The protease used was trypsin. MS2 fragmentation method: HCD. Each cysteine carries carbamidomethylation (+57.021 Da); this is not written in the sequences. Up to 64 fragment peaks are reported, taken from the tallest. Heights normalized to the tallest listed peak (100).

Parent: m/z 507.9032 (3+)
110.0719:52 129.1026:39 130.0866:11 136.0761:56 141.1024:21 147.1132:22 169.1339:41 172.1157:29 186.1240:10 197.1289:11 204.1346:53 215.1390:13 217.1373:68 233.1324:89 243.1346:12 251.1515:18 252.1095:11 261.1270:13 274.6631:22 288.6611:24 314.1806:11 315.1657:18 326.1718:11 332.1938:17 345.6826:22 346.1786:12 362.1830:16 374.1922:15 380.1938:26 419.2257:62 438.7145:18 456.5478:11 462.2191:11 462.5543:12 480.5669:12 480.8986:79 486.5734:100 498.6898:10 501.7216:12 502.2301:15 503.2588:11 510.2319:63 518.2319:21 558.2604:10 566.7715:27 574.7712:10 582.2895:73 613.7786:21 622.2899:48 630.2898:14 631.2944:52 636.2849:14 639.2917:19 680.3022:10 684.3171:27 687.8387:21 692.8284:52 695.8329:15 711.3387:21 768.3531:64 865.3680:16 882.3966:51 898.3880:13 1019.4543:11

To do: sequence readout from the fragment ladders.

With m/z 507.9032 and charge 3+, the precursor has a neutral mass of 1520.688 Da.

Beginning at water plus a proton (19.018), read the y ions from the C-terminus:
y1 147.1132: +128.0954 = K
y2 204.1346: +57.0214 = G
y3 332.1938: +128.0592 = Q
y4 419.2257: +87.0319 = S
y5 582.2895: +163.0638 = Y
y6 711.3387: +129.0492 = E
y7 768.3531: +57.0144 = G
y8 882.3966: +114.0435 = N
y9 1019.4543: +137.0577 = H
MH+ minus the last y ion: 502.24 = an unread stretch

Starting from a proton (1.007), the b series reads from the N-terminus:
b2 261.1270: +260.1197 = maybe L/I + M(+15.99), or P + Y; order not shown
b4 503.2588: +242.1318 = maybe E + L/I, or K + N; order not shown

That gives <gap 260.1197><gap 242.1318>HNGEYSQGK; these steps do not settle the rest.

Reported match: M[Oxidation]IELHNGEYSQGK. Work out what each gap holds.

260.1197: M[Oxidation]I, 260.119 by calculation
242.1318: EL, 242.127 by calculation
Calculated mass 1520.693 Da; observed 1520.688 Da.

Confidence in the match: 99%
Peak labels:
prec-CH4SO^3 486.57
a2 233.13
y5 582.29
y7 768.35
y9^2 510.23
y4 419.23
immonium Y 136.08
y2 204.13
y11^2 631.29
immonium H 110.07
y8 882.40
y1-H2O 129.10
y10^2 566.77
internal-ELH 380.19
y1 147.11
y12^2 687.84
y6 711.34
y3-NH3 315.17
internal-LH 251.15
y3 332.19
y8-NH3 865.37
internal-ELH-H2O 362.18
prec-NH3^3 502.23
b2 261.13
internal-IE-CO 215.14
internal-IE 243.13
y9-NH3^2 501.72
internal-HN 252.11
b4 503.26
y3-H2O 314.18
y1-NH3 130.09
b2-CH4SO 197.13
y9 1019.45
b3-CH4SO 326.17
y10-NH3^2 558.26
y2-H2O 186.12